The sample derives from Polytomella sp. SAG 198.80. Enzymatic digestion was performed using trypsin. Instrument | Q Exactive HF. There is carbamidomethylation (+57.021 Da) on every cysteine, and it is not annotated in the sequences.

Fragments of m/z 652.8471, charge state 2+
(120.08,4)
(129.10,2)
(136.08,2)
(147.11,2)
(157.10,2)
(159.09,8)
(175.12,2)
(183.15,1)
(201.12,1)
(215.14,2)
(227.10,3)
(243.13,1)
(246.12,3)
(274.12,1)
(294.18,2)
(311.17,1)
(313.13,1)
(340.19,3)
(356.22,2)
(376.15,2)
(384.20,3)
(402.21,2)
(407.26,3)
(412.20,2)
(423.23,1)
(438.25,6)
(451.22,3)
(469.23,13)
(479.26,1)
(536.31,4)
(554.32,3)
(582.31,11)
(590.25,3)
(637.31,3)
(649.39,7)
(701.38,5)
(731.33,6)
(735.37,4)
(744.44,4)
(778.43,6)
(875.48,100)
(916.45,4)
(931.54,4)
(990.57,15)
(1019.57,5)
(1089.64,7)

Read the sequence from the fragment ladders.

Converting the precursor at m/z 652.8471 (2+) to neutral mass gives 1303.680 Da.

y series, reading in from the C-terminus, initial value water plus a proton (19.018):
y1 147.11: +128.09 = K
y2 294.18: +147.07 = F
y3 407.26: +113.08 = L/I
y4 536.31: +129.05 = E
y5 649.39: +113.08 = L/I
y6 778.43: +129.04 = E
y7 875.48: +97.05 = P
Last y ion to whole peptide (MH+): 429.21 = an unread stretch

So far the sequence reads <429.21>PELELFK, with masses in place of the unread parts. L = Leu or Ile.

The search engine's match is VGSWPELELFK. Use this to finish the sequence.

VGSW weighs 429.201, for the gap of 429.21.
Peptide mass: 1303.681 Da (calculated).

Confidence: 99%
What each peak is:
mz,ion
875.48,y7
469.23,int. PELE
582.31,int. PELEL
159.09,W immonium
649.39,y5
778.43,y6
438.25,y7^2
536.31,y4
120.08,F immonium
227.10,int. PE
340.19,int. PEL
407.26,y3
246.12,int. SW-CO
215.14,int. EL-CO
412.20,b4-H2O
356.22,int. LEL
147.11,y1
129.10,a2
157.10,b2
294.18,y2
274.12,int. SW
243.13,int. EL